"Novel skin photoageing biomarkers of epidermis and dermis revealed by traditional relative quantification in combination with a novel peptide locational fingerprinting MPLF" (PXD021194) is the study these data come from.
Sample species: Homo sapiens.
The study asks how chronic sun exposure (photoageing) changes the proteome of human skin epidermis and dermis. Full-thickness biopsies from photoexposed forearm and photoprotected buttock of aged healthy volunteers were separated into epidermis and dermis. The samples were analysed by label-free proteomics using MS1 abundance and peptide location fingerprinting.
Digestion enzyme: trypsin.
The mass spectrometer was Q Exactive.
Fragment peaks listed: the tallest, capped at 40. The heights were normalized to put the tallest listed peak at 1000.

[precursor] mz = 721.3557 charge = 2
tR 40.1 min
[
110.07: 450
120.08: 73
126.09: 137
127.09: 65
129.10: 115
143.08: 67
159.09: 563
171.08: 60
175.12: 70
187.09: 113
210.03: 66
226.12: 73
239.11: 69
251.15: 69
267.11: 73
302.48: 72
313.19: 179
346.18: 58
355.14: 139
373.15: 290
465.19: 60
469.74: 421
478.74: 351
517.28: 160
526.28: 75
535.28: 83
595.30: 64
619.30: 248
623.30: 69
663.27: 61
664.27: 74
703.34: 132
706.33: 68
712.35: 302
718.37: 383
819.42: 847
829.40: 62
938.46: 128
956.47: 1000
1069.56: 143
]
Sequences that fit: {"EGWIHTVC[Carbamidomethyl]INGR": "confident, 99%"}
PTMs: carbamidomethylation on C8
Elemental formula: C62H96N20O18S
Calculated mass: 1440.6932 Da
Error: +2.5 ppm
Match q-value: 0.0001
Source protein: Complement factor H (CFH, P08603)
Residues: 785-796
Species: Homo sapiens
Neutral mass: 1440.697 Da
Identified fragments:
y8 956.47
y7 819.42
imm(W) 159.09
imm(H) 110.07
y8-H2O++ 469.74
y6 718.37
y8++ 478.74
p-H2O++ 712.35
b3 373.15
y5 619.30
y9 1069.56
b3-H2O 355.14
y8-H2O 938.46
y9++ 535.28
y9-H2O++ 526.28
y1 175.12
int(IH) 251.15
int(HT) 239.11
b5 623.30
b6-H2O 706.33
a5 595.30
y3 346.18